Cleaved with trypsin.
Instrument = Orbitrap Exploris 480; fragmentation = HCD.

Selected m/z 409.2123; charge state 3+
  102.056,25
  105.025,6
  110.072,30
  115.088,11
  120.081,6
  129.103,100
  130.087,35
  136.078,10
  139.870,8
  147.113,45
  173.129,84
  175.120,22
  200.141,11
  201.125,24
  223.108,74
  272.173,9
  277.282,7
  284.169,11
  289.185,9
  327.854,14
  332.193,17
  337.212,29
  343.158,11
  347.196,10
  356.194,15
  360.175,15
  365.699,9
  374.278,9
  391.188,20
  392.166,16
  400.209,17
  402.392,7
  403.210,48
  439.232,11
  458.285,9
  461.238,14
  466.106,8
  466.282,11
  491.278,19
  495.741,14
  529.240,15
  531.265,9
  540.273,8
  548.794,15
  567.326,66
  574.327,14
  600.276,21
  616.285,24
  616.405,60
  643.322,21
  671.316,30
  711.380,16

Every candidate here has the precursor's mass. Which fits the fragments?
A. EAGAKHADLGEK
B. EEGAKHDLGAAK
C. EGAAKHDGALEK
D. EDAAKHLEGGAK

Which one? D, EDAAKHLEGGAK. Matching the b and y ions to the spectrum gives 2 for A, 6 for B, 2 for C and 8 for D.

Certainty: 0.99
Identified fragments:
| m/z | ion |
|---|---|
| 147.113 | y1 |
| 332.193 | y4 |
| 461.238 | y5 |
| 574.327 | y6 |
| 711.380 | y7 |
| 356.194 | y7++ |
| 491.278 | y10++ |
| 327.854 | y10+++ |
| 548.794 | y11++ |
| 129.103 | y1-H2O |
| 130.087 | y1-NH3 |
| 200.141 | y2-H2O |
| 201.125 | y2-NH3 |
| 540.273 | y11-NH3++ |
| 495.741 | b10-H2O++ |
| 102.056 | a1 |
| 403.210 | p-H2O+++ |
| 110.072 | immonium H |